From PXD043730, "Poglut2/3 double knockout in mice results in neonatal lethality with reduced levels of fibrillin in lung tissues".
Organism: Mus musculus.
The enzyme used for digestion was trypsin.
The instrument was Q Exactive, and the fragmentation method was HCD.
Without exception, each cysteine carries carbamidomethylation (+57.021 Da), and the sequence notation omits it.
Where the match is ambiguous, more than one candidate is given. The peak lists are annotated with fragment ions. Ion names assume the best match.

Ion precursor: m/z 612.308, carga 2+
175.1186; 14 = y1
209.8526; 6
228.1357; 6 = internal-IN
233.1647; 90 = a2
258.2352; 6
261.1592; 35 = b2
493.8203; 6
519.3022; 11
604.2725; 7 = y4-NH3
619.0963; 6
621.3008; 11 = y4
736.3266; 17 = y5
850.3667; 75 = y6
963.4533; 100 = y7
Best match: FIINDW(diox)VER [0.85]
Mods: dioxidation on W6 | Monoisotopic mass: 1222.5982 Da | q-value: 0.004 | Source protein: Plasminogen activator inhibitor 1 (Serpine1, P22777) | Location: 157-165 | Observed mass: 1222.601 Da